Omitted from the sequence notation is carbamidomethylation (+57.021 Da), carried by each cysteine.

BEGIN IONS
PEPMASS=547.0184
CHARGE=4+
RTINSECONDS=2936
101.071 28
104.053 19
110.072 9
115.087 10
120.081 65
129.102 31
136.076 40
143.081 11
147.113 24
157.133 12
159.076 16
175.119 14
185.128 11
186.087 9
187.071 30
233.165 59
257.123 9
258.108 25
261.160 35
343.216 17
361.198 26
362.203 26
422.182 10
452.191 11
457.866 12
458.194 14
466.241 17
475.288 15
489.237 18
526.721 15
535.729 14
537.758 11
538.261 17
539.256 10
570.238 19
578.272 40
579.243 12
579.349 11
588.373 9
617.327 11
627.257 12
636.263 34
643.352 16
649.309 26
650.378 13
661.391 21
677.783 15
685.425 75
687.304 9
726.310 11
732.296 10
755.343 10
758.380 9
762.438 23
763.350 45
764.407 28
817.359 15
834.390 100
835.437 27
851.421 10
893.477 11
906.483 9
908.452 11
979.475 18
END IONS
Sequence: MDRWHGEGTSNTQPLLNTK [99%]
Modifications: none; Monoisotopic mass: 2184.0382 Da; Precursor error: +2.9 ppm; Intensity explained: 29%; Bonds covered: 10 of 18
Fragment ions: imm(Q) (101.071), imm(M) (104.053), imm(H) (110.072), y1-H2O (129.102), y1 (147.113), y6^2 (343.216), y3 (362.203), b12^3 (458.194), y4 (475.288), b9-H2O^2 (526.721), b9^2 (535.729), b10-H2O^2 (570.238), b10^2 (579.243), y5 (588.373), b11-H2O^2 (627.257), b11^2 (636.263), b12-H2O^2 (677.783), y6 (685.425), b5 (726.310)
Probably co-isolated: DAAANAIYGAR, charge 2, m/z 546.77; its peaks: y1 (175.119), b2 (187.071), b3 (258.108), y4 (466.241), y7 (764.407), y8 (835.437), y9 (906.483)

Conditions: Digestion of the proteins employed trypsin. Note that the data were acquired on Orbitrap Exploris 480 with HCD fragmentation.